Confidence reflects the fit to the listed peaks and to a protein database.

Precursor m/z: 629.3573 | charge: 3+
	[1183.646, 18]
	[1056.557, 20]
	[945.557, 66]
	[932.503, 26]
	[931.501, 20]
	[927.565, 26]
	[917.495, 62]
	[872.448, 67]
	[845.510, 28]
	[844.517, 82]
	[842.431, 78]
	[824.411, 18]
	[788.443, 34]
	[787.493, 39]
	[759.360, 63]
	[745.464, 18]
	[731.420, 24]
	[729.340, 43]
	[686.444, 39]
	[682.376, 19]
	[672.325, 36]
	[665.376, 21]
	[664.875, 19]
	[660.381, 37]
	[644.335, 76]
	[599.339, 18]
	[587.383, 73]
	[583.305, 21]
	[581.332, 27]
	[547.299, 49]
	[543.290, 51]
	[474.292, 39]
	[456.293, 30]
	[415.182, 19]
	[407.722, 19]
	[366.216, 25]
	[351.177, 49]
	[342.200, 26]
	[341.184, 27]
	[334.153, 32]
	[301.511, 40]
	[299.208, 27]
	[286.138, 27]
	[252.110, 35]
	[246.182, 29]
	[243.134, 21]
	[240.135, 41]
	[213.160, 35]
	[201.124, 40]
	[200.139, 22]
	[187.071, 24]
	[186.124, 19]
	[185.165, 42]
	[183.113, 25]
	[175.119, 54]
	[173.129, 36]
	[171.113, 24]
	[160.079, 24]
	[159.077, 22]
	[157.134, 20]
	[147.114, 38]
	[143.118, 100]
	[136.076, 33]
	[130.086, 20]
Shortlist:
#1 [Carbamidomethyl]-IKEEDGIVTGTVIEVVK (prob. 80%)
#2 IK[Carbamidomethyl]EEDGIVTGTVIEVVK (prob. 10%)
Species: Streptomyces peucetius
Identified fragments for the leading candidate: 147.114 is y1; 246.182 is y2; 173.129 is y3^2; 474.292 is y4; 587.383 is y5; 686.444 is y6; 787.493 is y7; 844.517 is y8; 945.557 is y9; 665.376 is y13^2; 171.113 is b1; 299.208 is b2; 672.325 is b5; 729.340 is b6; 842.431 is b7; 130.086 is y1-17; 927.565 is y9-18; 824.411 is b7-18; 143.118 is a1; 286.138 is internal-DGI; 415.182 is internal-EDGI

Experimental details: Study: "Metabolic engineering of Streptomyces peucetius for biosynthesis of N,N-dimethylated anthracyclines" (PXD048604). The sample derives from Streptomyces peucetius subsp. caesius. Cleavage enzyme: trypsin. Peptides were fragmented with HCD and the spectra were recorded on Q Exactive HF.